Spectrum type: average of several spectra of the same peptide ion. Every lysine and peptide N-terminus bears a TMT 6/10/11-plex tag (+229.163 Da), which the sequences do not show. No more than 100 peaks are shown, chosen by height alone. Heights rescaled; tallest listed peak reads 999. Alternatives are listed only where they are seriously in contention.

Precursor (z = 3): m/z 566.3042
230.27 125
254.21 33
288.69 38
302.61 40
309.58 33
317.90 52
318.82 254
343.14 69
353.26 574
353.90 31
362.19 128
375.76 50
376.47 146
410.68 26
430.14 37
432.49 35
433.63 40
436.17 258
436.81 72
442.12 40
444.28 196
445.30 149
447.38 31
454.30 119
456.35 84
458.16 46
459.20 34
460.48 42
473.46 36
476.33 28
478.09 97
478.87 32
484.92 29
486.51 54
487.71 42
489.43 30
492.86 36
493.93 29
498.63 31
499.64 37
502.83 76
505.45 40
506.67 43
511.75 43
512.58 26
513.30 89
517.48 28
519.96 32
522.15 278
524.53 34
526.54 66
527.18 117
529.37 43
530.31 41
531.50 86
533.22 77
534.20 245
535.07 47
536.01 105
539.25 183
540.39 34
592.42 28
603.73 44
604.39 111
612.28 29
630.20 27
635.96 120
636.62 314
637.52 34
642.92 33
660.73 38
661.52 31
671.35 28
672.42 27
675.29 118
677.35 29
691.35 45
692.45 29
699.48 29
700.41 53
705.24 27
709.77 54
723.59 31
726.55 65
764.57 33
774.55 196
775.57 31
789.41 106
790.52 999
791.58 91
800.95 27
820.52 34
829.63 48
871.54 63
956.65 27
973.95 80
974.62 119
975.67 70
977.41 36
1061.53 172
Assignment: GM[Oxidation]AVADPSSPYK - 99%
PTMs: oxidation on M2; Elemental formula: C69[13C]8H123N15[15N]2O23S; Stretches of unproven order: G1-A3
Ion assignments: 790.52: b6, 636.62: y3, 318.82: y3 2+, 444.28: b7 2+, 539.25: y2, 1061.53: b9, 376.47: y1, 362.19: y4 2+, 974.62: b8, 454.30: y6 2+, 675.29: b5, 604.39: b4, 791.58: b6 iso1, 531.50: b9 2+, 975.67: b8 iso1, 505.45: b3, 637.52: y3 iso1, 540.39: y2 iso1, 723.59: y4

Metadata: Organism(s): Zea mays. How were the ions fragmented? By CID. Fragments were measured at unit resolution, so match them within 0.5 m/z.